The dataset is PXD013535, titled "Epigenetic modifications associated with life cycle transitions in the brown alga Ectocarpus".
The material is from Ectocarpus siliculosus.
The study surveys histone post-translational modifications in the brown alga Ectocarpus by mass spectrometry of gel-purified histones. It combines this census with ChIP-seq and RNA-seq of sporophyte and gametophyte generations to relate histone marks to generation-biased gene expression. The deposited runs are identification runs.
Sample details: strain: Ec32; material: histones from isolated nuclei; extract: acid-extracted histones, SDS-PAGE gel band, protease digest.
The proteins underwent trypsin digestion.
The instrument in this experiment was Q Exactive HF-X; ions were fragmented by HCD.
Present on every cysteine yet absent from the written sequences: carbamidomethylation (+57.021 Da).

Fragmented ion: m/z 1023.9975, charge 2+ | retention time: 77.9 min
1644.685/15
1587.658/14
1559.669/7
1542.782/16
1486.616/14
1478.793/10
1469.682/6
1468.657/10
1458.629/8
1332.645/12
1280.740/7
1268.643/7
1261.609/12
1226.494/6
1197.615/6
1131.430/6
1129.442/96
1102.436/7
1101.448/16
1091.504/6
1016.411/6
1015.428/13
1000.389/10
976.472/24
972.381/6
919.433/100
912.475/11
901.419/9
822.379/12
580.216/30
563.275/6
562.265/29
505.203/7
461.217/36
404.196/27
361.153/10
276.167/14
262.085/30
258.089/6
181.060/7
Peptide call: NM(ox)VGSPIAGLDPLEM(ox)VDTR (good)
Modified residues: oxidation on M2 and oxidation on M15; Calculated monoisotopic mass: 2045.9762 Da; Bond coverage: 8 of 18; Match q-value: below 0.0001; Source protein: Ferredoxin--nitrite reductase, chloroplastic (Esi_0003_0129, D7FVZ4); Protein positions: 258-276; Organism: Ectocarpus siliculosus
Assignments: y2 (276.167), y8 (976.472), y9 (1091.504), y11 (1261.609), y12 (1332.645), y14 (1542.782), b2 (262.085), b3 (361.153), b5 (505.203), y8-CH4SO (912.475), y11-CH4SO (1197.615), y12-CH4SO (1268.643), y14-CH4SO (1478.793)